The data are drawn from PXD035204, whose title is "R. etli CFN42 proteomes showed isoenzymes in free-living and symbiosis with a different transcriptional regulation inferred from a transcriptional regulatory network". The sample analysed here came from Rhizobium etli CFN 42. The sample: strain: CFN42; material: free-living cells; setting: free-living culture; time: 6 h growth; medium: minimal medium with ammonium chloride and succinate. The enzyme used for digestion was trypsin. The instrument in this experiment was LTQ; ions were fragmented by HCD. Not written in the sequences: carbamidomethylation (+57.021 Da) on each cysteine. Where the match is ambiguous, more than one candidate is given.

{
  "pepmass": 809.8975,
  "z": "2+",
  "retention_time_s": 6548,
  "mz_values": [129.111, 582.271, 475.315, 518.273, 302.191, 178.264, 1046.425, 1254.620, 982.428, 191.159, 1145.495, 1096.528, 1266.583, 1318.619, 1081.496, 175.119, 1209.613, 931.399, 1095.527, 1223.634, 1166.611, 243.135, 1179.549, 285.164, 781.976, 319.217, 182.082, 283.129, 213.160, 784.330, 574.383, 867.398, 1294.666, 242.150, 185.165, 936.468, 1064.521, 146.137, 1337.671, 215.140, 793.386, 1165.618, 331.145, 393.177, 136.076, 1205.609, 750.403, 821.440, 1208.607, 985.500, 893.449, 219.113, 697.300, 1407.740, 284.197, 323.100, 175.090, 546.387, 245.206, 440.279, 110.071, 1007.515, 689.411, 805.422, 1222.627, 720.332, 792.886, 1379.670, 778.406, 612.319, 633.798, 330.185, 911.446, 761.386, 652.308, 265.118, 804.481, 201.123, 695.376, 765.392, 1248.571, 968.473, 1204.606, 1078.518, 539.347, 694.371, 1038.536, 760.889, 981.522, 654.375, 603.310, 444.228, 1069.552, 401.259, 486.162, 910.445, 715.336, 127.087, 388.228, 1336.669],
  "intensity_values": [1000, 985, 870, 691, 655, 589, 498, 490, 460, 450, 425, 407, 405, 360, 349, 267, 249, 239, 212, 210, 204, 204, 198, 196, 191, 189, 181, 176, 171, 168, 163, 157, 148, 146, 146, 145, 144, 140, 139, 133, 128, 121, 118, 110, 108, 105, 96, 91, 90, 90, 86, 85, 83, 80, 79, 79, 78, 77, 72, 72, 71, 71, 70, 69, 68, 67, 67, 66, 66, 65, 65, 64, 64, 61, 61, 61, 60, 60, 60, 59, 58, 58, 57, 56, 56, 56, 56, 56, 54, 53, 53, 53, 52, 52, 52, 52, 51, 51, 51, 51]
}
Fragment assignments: imm H at 110.071 | imm Y at 136.076 | a2+ at 175.090 | y1+ at 182.082 | y2-H2O+ at 265.118 | y2+ at 283.129 | b3+ at 331.145 | y3-H2O+ at 393.177 | b4+ at 444.228 | b6+ at 694.371 | b8+ at 910.445 | b10+ at 1095.527 | b11+ at 1208.607 | b12+ at 1336.669
Rank 1: AMQILHSEGQLQTY
Assignment confidence: fairly confident
PTMs: none
Molecular formula: C70H111N19O23S
Share of listed intensity explained: 8%
Termini: one end was not made by the enzyme
Residues whose order the peaks leave open: A1-Q3, L5-H6, S7-E8, G9-Q10